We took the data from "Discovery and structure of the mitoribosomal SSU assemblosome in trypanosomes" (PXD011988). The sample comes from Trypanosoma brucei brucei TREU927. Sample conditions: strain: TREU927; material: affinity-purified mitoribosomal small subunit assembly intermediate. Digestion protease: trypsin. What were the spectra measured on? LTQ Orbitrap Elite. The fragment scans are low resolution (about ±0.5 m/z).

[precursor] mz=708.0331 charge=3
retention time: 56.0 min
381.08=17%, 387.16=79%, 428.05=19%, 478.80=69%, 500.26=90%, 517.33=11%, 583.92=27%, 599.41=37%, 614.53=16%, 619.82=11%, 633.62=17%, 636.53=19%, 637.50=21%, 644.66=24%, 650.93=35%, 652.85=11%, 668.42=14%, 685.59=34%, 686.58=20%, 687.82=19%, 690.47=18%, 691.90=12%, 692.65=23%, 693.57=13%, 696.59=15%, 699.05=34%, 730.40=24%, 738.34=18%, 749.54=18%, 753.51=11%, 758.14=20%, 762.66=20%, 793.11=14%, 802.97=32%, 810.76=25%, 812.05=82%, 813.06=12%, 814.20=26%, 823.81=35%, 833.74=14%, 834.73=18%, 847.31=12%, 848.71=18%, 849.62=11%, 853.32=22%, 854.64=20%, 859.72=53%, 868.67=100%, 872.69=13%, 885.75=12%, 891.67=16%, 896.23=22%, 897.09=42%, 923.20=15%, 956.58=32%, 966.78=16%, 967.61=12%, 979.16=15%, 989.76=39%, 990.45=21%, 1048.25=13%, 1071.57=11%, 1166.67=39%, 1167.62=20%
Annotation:
- 387.16: y3 +PDR
- 500.26: y4 +L
- 599.41: y5 +V
- 730.40: y6 +M
- 956.58: y8 +PE
- 478.80: y8++
- 1071.57: y9 +D
- 636.53: y11++ +AE
- 637.50: b6
- 738.34: b7 +T
- 1166.67: b11
- 583.92: b11++
- 762.66: b14++ +PEM
- 812.05: b15++ +V
- 868.67: b16++ +L
- 802.97: b15-H2O++
- 859.72: y7 or b16-H2O++
- 1167.62: b11 13C
Assignment: SSHLVLTLAEDPEMVLPDR 0.99
Molecular formula: C92H152N24O31S
Mass error: -0.1 ppm
Explained intensity: 47%
Bonds covered: 9 of 18
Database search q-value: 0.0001
Measured neutral mass: 2121.077 Da
Residues the ladder does not order: S1-L6, A9-E10, P12-E13, P17-R19